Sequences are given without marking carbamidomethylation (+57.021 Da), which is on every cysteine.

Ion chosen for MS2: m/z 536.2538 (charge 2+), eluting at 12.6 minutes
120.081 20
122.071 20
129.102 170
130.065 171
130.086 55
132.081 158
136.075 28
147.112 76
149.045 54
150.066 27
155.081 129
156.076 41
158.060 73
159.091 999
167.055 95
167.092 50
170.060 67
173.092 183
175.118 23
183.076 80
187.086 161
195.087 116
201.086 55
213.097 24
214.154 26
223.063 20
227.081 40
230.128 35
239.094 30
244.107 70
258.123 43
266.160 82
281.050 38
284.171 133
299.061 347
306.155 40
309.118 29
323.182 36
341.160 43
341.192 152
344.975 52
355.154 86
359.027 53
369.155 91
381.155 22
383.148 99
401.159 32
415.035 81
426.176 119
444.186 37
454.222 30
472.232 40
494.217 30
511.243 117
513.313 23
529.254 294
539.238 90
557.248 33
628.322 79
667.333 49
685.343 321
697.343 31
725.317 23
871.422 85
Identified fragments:
- y1, 147.112
- y2, 284.171
- y3, 341.192
- y4, 472.232
- y5, 529.254
- y6, 628.322
- y7, 685.343
- y8, 871.422
- b2, 201.086
- b4, 444.186
- y1-H2O, 129.102
- y1-NH3, 130.086
- y2-H2O, 266.160
- y3-H2O, 323.182
- y4-H2O, 454.222
- y6-NH3^2, 306.155
- b2-H2O, 183.076
- b3-H2O, 369.155
- b4-H2O, 426.176
- a2, 173.092
- int. GH-CO, 167.092
- int. GH, 195.087
- int. AW-CO, 230.128
- int. WG, 244.107
- int. AW, 258.123
- int. GMGH, 383.148
- W immonium, 159.091
Peptide candidates:
1. EAWGVGMGHK (0.99)
Molecular formula: C47H70N14O13S
Error: -3.5 ppm
Intensity explained: 60%
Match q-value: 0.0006
Protein match: NADP-dependent isopropanol dehydrogenase (adh, Q1Q2Z1)
Taxon: Kuenenia stuttgartiensis
Precursor neutral mass: 1070.493 Da
Order not fixed by the main ion series: E1-A2

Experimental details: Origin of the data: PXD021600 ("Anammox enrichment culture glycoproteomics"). The study's record names Candidatus Kuenenia stuttgartensis and Candidatus Brocadia sapporoensis. Sample details: material: enrichment culture biomass. Protein cleavage by trypsin. Precursors were fragmented using HCD; instrument: Q Exactive.